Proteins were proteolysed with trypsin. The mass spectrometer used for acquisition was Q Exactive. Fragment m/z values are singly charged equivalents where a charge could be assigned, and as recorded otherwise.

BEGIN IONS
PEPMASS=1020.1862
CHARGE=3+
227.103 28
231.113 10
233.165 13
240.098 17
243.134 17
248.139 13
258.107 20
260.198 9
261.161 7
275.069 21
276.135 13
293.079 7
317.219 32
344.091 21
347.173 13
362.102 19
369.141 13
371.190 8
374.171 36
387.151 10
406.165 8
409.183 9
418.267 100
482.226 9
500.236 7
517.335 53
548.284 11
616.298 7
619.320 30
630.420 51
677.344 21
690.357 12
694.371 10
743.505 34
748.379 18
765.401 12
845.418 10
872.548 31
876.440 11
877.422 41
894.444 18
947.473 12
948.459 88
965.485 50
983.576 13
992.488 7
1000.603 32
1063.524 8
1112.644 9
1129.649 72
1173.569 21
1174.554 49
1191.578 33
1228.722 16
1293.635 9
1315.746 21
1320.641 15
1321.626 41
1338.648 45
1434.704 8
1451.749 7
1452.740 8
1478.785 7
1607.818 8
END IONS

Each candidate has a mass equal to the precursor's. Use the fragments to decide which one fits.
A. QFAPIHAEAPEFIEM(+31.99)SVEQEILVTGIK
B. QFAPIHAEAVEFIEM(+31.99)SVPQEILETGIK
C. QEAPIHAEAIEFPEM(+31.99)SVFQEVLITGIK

Candidate A, QFAPIHAEAPEFIEM(+31.99)SVEQEILVTGIK. How many b and y ions does each candidate match? 22 for A, 9 for B and 8 for C.

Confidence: 90%
Explained peaks: [(227.10, "int PE"), (233.17, "int FI-CO"), (240.10, "int EQ-H2O"), (243.13, "int IE"), (248.14, "a2"), (258.11, "int EQ"), (260.20, "y2"), (261.16, "int FI"), (275.07, "int EM(+31.99)-H2O"), (276.14, "b2"), (293.08, "int EM(+31.99)"), (317.22, "y3"), (347.17, "b3"), (369.14, "int EQE-H2O"), (374.17, "int PEF"), (387.15, "int EQE"), (406.17, "int IEM(+31.99)"), (409.18, "int HAEA"), (418.27, "y4"), (500.24, "int EQEI"), (517.34, "y5"), (548.28, "int PIHAE"), (616.30, "int PEFIE"), (619.32, "int PIHAEA"), (630.42, "y6"), (677.34, "b6-NH3"), (694.37, "b6"), (743.51, "y7"), (748.38, "b7-NH3"), (765.40, "b7"), (872.55, "y8"), (876.44, "b8-H2O"), (877.42, "b8-NH3"), (894.44, "b8"), (947.47, "b9-H2O"), (948.46, "b9-NH3"), (965.49, "b9"), (983.58, "y9-NH3"), (1000.60, "y9"), (1129.65, "y10"), (1173.57, "b11-H2O"), (1174.55, "b11-NH3"), (1191.58, "b11"), (1228.72, "y11"), (1315.75, "y12"), (1320.64, "b12-H2O"), (1321.63, "b12-NH3"), (1338.65, "b12"), (1434.70, "b13-NH3"), (1451.75, "b13"), (1452.74, "b13 iso1"), (1478.79, "y13"), (1607.82, "y14")]